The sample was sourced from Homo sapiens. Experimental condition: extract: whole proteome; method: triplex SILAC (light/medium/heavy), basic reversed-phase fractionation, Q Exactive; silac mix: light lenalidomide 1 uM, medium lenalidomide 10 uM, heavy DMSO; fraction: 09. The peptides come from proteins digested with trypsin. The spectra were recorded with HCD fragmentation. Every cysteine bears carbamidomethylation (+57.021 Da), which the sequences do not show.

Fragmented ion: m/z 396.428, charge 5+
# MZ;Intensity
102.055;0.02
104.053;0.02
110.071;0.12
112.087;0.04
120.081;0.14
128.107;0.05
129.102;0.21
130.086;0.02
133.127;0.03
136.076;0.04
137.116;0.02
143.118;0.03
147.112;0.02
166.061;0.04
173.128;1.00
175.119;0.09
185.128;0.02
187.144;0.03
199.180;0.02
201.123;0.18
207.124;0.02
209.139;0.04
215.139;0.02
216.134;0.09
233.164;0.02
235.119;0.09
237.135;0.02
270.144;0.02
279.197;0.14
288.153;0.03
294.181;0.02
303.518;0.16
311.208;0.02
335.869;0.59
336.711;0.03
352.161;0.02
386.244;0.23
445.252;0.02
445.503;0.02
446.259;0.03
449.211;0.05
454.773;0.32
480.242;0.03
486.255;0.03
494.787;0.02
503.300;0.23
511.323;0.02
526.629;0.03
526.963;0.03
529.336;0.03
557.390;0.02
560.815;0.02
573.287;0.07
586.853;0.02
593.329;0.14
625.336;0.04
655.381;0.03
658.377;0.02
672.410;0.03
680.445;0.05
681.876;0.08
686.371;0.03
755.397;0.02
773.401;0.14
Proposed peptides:
1) SLSLSKLEDPHVDIIRR | 99%
Chemical formula: C86H148N26O27
Calculated mass: 1977.1007 Da
Matched intensity: 76%
Backbone bonds with an ion: 12 of 16
Organism: Homo sapiens
Order not shown by the fragments: S1-L2, S5-K6, I14-R16
Annotation:
  175.12 y1
  557.39 y4
  279.20 y4(2+)
  672.41 y5
  336.71 y5(2+)
  386.24 y6(2+)
  454.77 y7(2+)
  303.52 y7(3+)
  503.30 y8(2+)
  335.87 y8(3+)
  560.82 y9(2+)
  625.34 y10(2+)
  681.88 y11(2+)
  526.63 y13(3+)
  593.33 y15(3+)
  201.12 b2
  288.15 b3
  655.38 y5-17
  446.26 y7-17(2+)
  494.79 y8-17(2+)
  270.14 b3-18
  173.13 a2
  207.12 int. PH-28
  209.14 int. HV-28
  216.13 int. SK
  235.12 int. PH
  237.14 int. HV
  352.16 int. HVD
  449.21 int. DPHV
  486.26 int. KLED
  102.06 imm E
  110.07 imm H
  112.09 imm R-17
  526.96 y13(3+)+i